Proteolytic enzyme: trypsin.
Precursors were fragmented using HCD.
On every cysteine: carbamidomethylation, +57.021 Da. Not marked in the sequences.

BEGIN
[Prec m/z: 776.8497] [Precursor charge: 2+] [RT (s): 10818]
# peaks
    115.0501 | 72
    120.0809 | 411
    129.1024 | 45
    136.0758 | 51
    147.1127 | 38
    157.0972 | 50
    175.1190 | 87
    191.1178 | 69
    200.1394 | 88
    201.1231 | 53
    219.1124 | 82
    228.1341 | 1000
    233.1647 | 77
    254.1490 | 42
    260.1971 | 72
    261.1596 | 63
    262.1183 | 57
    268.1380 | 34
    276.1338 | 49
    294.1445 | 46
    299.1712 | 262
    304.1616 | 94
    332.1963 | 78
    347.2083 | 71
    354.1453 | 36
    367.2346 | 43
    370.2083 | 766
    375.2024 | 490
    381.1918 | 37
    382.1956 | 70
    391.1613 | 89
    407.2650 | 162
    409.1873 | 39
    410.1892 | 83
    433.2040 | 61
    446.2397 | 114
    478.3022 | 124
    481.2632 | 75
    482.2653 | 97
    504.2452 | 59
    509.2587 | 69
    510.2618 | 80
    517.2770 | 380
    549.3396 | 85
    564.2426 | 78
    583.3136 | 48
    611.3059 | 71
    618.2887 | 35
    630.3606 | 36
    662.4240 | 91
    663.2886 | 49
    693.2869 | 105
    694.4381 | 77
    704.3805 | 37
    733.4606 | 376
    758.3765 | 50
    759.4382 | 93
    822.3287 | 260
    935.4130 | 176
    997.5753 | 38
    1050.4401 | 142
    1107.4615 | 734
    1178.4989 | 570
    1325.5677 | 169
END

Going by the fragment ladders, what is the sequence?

At charge 2+, a precursor m/z of 776.8497 gives a neutral mass of 1551.685 Da.

y series, reading in from the C-terminus, initial value water plus a proton (19.018):
y1 175.1190: +156.1012 = R
y2 304.1616: +129.0426 = E
y3 433.2040: +129.0424 = E
y4 564.2426: +131.0386 = M
y5 693.2869: +129.0443 = E
y6 822.3287: +129.0418 = E
y7 935.4130: +113.0843 = L/I
y8 1050.4401: +115.0271 = D
y9 1107.4615: +57.0214 = G
y10 1178.4989: +71.0374 = A
y11 1325.5677: +147.0688 = F
The whole peptide (MH+) lies 227.12 above the last y ion, matching a gap that may be A + R, or L/I + N, or Q + V (this step gives no order)

The b-ion series, read from the N-terminus, with a start of 1.007 (one proton):
b ion 115.0501: +114.0428 = tentatively N, or G + G
b ion 228.1341: +113.0840 = L/I
b ion 375.2024: +147.0683 = F
b ion 446.2397: +71.0373 = A
b ion 618.2887: +172.0490 = a gap that may be D + G (this step gives no order)

These steps get as far as [114.0428]LFAGDLEEMEER, leaving the gaps open. L = Leu or Ile.

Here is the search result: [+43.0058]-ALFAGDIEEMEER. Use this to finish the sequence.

114.0428: [+43.0058]-A, 114.043 by calculation
Peptide mass: 1551.688 Da (calculated).

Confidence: 99%
What each peak is:
m/z 115.0501: b1
m/z 120.0809: imm F
m/z 175.1190: y1
m/z 191.1178: internal FA-CO
m/z 200.1394: a2
m/z 219.1124: internal FA
m/z 228.1341: b2
m/z 233.1647: internal LF-CO
m/z 261.1596: internal LF
m/z 276.1338: internal FAG
m/z 304.1616: y2
m/z 332.1963: internal LFA
m/z 347.2083: a3
m/z 375.2024: b3
m/z 391.1613: internal FAGD
m/z 433.2040: y3
m/z 446.2397: b4
m/z 564.2426: y4
m/z 618.2887: b6
m/z 663.2886: y11++
m/z 693.2869: y5
m/z 822.3287: y6
m/z 935.4130: y7
m/z 1050.4401: y8
m/z 1107.4615: y9
m/z 1178.4989: y10
m/z 1325.5677: y11